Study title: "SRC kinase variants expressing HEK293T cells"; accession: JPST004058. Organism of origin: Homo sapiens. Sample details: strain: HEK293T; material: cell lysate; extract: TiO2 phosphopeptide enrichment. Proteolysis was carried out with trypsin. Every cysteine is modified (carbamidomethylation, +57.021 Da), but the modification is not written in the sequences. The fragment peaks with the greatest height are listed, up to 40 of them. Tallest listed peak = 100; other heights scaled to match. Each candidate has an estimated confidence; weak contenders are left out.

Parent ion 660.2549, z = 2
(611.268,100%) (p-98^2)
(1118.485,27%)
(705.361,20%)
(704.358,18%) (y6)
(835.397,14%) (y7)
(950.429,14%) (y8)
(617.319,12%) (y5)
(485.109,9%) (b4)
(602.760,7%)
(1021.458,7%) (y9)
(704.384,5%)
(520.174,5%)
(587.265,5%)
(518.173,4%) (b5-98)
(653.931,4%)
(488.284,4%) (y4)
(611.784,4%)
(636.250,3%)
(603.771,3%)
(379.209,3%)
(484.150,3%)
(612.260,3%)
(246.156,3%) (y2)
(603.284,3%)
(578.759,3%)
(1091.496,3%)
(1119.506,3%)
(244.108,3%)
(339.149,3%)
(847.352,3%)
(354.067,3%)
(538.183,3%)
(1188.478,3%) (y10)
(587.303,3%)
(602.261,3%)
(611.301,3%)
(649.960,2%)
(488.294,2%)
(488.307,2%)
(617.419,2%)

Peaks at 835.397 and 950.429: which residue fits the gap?
Observed 115.032, residue mass 115.027, matched to aspartate (D).

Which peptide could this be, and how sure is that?
MS(ph)ADMSEIEAR - 99%

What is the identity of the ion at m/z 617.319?
That's y5 at m/z 617.319, in other words the last 5 residues (EIEAR), charge 1+.

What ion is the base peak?
mz=611.268; ion=p-98^2; description=the whole peptide after loss of phosphoric acid